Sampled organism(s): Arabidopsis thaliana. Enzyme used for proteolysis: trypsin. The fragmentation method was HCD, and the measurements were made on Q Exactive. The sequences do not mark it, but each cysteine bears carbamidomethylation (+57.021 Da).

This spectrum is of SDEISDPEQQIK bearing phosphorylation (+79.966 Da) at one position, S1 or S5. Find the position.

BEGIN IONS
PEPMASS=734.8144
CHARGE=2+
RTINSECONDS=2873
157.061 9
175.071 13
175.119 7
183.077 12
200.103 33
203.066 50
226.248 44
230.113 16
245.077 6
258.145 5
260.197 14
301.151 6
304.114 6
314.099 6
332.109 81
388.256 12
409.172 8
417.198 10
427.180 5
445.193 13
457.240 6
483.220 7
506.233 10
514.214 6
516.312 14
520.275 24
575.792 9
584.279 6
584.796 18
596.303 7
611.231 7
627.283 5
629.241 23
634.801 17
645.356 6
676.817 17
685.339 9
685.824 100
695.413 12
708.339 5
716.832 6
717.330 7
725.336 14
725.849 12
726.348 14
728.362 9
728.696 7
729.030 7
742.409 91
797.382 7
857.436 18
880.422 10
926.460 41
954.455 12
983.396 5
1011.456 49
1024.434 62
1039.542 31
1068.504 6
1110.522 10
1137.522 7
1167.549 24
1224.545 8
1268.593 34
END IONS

Checked against b2+ at 203.066, b3+ at 332.109 and y8+ at 1024.434: S5 fits, no fit for S1. The modified site is S5, giving SDEIS(ph)DPEQQIK.

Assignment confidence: high, 99%
Assigned peaks: 175.071 is a2+; 203.066 is b2+; 245.077 is internal DE; 260.197 is y2+; 304.114 is a3+; 314.099 is b3-H2O+; 332.109 is b3+; 388.256 is y3+; 417.198 is a4+; 427.180 is b4-H2O+; 445.193 is b4+; 483.220 is internal PEQQ; 514.214 is b5-H3PO4+; 516.312 is y4+; 520.275 is y9-H3PO4++; 584.796 is y10-H3PO4++; 596.303 is internal PEQQI; 629.241 is b6-H3PO4+; 645.356 is y5+; 685.824 is prec-H3PO4++; 742.409 is y6+; 857.436 is y7+; 926.460 is y8-H3PO4+; 983.396 is b9-H3PO4+; 1024.434 is y8+; 1039.542 is y9-H3PO4+; 1137.522 is y9+; 1224.545 is b11-H3PO4+